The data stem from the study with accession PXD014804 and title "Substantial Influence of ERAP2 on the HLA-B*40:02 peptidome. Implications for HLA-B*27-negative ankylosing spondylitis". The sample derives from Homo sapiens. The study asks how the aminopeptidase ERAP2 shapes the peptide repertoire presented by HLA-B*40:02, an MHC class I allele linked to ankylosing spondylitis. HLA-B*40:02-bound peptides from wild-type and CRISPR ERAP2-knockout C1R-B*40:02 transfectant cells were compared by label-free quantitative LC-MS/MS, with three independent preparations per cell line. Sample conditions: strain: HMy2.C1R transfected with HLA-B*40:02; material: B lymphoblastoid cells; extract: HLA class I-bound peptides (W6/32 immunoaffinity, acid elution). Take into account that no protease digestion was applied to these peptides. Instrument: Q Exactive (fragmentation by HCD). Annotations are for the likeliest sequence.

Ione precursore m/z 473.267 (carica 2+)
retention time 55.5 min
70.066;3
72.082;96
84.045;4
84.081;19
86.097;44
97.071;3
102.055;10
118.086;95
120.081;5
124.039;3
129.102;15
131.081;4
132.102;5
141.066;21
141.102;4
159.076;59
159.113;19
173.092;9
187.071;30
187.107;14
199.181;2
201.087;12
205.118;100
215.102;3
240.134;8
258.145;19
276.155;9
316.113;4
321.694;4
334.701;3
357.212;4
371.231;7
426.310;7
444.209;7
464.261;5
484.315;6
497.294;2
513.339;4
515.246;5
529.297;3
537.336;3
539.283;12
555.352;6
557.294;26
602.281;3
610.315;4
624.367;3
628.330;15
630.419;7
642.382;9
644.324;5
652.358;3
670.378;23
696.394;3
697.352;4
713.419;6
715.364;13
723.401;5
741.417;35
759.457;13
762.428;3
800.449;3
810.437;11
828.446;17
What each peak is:
- y1, 118.086
- y2, 205.118
- y3, 276.155
- y6, 630.419
- y7, 759.457
- b2, 187.071
- b3, 316.113
- b4, 444.209
- b5, 557.294
- b6, 670.378
- b7, 741.417
- b8, 828.446
- y2-H2O, 187.107
- y3-H2O, 258.145
- y4-H2O, 371.231
- y5-H2O, 484.315
- b5-H2O, 539.283
- b7-H2O, 723.401
- b8-H2O, 810.437
- a2, 159.076
- a5, 529.297
- a6, 642.382
- a7, 713.419
- a8, 800.449
- prec-H2O^2, 464.261
- int. KLIA, 426.310
- imm V, 72.082
- imm E-H2O, 84.045
- imm K-NH3, 84.081
- imm L/I, 86.097
- imm E, 102.055
Sequence: GEEKLIASV (confidence 0.99)
Calculated mass: 944.5179 Da
Bonds covered: 7 of 8
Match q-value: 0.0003